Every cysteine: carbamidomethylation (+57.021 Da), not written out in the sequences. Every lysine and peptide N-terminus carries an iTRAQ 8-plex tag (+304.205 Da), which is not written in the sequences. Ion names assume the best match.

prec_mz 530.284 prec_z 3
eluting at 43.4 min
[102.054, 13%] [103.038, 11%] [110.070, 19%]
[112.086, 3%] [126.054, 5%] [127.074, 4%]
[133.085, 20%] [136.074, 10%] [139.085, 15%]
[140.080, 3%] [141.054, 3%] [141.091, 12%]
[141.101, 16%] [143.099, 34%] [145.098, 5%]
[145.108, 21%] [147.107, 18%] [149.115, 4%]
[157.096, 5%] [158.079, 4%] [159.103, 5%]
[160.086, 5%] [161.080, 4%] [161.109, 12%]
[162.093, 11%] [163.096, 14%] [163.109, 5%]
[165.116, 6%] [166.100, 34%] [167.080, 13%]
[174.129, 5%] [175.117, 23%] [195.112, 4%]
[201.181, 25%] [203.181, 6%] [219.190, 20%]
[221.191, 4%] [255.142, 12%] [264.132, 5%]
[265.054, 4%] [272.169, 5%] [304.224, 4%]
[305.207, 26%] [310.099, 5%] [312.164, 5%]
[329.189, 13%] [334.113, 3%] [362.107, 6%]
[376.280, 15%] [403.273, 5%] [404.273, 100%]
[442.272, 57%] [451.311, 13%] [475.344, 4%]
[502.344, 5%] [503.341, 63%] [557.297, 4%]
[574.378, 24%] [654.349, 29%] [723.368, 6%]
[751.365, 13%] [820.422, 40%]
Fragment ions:
m/z 112.086: R-NH3 immonium
m/z 175.117: y1
m/z 195.112: internal-PP
m/z 255.142: y2-NH3
m/z 265.054: internal-PS(ph)
m/z 272.169: y2
m/z 305.207: whole tag
m/z 312.164: y3-NH3
m/z 329.189: y3
m/z 362.107: internal-PPS(ph)
m/z 376.280: a1
m/z 404.273: b1
m/z 442.272: y4
m/z 475.344: a2
m/z 503.341: b2
m/z 557.297: y5
m/z 574.378: b3
m/z 654.349: y6
m/z 723.368: y7-H3PO4
m/z 820.422: y8-H3PO4
Leading candidate: VVAPPS(ph)PDLGPR (prob. 0.99)
Calculated monoisotopic mass: 1587.8329 Da; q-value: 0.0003; Protein match: Lamin-B receptor (LBR, Q8MLV1); Organism: Drosophila melanogaster

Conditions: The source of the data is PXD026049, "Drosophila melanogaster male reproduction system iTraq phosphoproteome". The sample under study is from Drosophila melanogaster. The study asks how Wolbachia (wMel) infection changes the phosphoproteome of the male reproductive system of Drosophila melanogaster, in relation to spermatogenesis. Male reproductive systems from Wolbachia-infected flies and uninfected (Wolbachia-free) flies were compared in three biological replicates each using iTRAQ labelling and phosphopeptide enrichment. Sample details: material: male reproductive system (testis, accessory gland, ejaculatory duct, ejaculatory bulb); extract: TiO2 phosphopeptide enrichment; mixed conditions: Wolbachia wMel-infected and uninfected males, 3 replicates each. The digestion used trypsin. Tandem mass spectra were obtained on Q Exactive HF by means of HCD fragmentation.